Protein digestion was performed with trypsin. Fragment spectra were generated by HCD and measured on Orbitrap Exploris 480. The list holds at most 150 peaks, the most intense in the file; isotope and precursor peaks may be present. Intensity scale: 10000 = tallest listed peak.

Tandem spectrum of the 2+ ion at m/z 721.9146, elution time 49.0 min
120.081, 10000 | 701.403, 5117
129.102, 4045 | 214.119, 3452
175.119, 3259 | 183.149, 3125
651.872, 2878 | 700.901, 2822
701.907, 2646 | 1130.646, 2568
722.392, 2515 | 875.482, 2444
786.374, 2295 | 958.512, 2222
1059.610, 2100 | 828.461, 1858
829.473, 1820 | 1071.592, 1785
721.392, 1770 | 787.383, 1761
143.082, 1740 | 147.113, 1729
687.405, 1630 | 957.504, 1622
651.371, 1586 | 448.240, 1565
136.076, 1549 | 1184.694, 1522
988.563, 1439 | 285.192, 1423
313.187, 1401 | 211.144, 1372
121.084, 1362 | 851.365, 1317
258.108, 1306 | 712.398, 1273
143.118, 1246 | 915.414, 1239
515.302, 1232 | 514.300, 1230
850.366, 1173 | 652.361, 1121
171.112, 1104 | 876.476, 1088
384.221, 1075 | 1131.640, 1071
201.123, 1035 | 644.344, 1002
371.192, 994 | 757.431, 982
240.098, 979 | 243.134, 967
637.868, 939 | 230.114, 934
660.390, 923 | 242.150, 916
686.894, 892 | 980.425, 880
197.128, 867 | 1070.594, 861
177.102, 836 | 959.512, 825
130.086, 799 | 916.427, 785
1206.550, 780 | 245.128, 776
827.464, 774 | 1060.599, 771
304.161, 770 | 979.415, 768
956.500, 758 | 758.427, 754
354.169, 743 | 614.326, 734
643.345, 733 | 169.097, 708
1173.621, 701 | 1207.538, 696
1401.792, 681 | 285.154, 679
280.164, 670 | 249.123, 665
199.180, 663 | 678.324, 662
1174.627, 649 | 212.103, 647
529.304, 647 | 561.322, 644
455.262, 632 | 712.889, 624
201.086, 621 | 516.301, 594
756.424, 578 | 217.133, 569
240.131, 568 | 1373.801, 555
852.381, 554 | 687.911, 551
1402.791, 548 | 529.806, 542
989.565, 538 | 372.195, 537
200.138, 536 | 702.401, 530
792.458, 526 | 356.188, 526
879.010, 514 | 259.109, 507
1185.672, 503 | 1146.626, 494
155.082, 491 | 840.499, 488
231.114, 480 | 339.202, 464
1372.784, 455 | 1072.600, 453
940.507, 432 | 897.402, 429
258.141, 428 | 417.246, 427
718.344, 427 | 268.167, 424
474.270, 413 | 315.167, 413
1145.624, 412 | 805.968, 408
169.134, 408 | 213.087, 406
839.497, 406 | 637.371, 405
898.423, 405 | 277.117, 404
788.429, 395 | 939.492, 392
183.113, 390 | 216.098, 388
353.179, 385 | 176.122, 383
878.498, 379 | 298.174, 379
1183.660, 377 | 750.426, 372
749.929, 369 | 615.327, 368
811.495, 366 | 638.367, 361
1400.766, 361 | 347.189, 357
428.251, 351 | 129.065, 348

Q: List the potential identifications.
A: AAAVAALSQVLTAEK
Estimated confidence: 99%

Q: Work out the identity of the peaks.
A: [(129.102, "y(1)-H2O"), (130.086, "y(1)-NH3"), (143.082, "b(2)"), (147.113, "y(1)"), (214.119, "b(3)"), (258.141, "y(2)-H2O"), (285.192, "a(4)"), (313.187, "b(4)"), (347.189, "y(3)"), (384.221, "b(5)"), (448.240, "y(4)"), (455.262, "b(6)"), (561.322, "y(5)"), (637.371, "b(8)-H2O"), (660.390, "y(6)"), (875.482, "y(8)"), (988.563, "y(9)"), (989.565, "y(9) iso1"), (1059.610, "y(10)"), (1130.646, "y(11)"), (1131.640, "y(11) iso1")]
Probable co-eluting peptide: QELLEAIEPLER (2+), giving y(1) 175.119, b(2) 258.108, y(2) 304.161, b(3) 371.192, y(3) 417.246, y(4) 514.300, y(5) 643.345, y(6) 756.424, y(7) 827.464, y(8) 956.500